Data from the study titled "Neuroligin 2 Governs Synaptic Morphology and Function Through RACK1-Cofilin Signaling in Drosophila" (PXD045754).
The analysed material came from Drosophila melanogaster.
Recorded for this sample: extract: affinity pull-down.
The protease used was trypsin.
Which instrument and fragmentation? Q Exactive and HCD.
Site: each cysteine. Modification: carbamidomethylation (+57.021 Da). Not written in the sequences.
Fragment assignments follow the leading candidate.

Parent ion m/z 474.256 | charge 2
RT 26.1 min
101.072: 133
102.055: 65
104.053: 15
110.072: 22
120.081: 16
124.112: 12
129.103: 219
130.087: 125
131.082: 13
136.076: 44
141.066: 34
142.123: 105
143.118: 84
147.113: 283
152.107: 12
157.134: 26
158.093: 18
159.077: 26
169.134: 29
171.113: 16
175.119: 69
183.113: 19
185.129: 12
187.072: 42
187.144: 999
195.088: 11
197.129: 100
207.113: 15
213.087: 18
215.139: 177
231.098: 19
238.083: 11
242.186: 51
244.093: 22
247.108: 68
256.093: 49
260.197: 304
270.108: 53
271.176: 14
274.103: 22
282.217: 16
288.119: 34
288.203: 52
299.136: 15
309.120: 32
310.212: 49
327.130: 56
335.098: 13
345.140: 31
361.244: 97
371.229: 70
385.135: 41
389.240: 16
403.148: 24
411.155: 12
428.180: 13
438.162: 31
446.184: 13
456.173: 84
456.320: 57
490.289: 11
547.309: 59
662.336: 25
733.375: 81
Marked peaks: 187.144 = a2, 260.197 = y2, 147.113 = y1, 129.103 = y1-H2O, 215.139 = b2, 130.087 = y1-NH3, 197.129 = b2-H2O, 733.375 = y7, 371.229 = y3-H2O, 102.055 = imm E, 547.309 = y5, 270.108 = int. GTE-H2O, 242.186 = y2-H2O, 256.093 = int. DGT-H2O, 187.072 = int. AD, 141.066 = int. GT-H2O, 288.119 = int. GTE, 345.140 = int. ADGT, 157.134 = int. IA-CO, 159.077 = int. GT, 662.336 = y6, 403.148 = int. DGTE, 274.103 = int. DGT, 244.093 = int. ADG, 231.098 = int. TE, 213.087 = int. TE-H2O, 389.240 = y3, 131.082 = int. GT-CO, 185.129 = int. IA, 490.289 = y4
Sequences that fit:
1. TIADGTEIK, 99%
Formula: C40H70N10O16 | Theoretical neutral mass: 946.4971 Da | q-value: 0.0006 | Organism: Drosophila melanogaster | Stretches of unproven order: T1-I2